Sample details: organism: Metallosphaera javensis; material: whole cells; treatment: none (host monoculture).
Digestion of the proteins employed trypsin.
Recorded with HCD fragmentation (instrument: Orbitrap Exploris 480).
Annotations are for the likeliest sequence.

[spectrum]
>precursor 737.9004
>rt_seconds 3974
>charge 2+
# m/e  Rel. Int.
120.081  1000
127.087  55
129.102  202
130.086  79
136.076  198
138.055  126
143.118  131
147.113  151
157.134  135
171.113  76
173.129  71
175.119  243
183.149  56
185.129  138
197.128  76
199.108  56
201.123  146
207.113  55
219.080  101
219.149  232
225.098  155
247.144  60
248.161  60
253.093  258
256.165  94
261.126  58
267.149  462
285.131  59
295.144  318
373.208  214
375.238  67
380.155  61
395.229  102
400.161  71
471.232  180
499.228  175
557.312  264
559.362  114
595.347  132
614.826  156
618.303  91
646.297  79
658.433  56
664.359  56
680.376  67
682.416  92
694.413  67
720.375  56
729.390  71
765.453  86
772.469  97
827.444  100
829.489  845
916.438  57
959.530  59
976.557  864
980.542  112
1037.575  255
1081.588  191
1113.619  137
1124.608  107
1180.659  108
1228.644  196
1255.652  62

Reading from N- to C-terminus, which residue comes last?
Lysine (K).

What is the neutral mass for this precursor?
That works out to 1473.786 Da: (m/z − 1.00728) × 2.

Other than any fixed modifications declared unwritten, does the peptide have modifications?
No, nothing to report.

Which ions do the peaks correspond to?
120.081: Imm-F
129.102: y(1)-H2O
130.086: y(1)-NH3
147.113: y(1)
248.161: y(2)
267.149: a(2)
295.144: b(2)
395.229: y(3)
595.347: y(5)
694.413: y(6)
729.390: prec-NH3++
765.453: y(7)
980.542: y(9)
1081.588: y(10)
1180.659: y(11)

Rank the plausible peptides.
FFVTSQAVSIFTK 0.99

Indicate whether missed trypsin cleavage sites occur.
There are none.

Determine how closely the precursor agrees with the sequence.
Calculation gives m/z 737.9007, hence an error of -0.4 ppm.

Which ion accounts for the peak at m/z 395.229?
Assignment for m/z 395.229: y(3), i.e. the last 3 residues (FTK), charge 1+.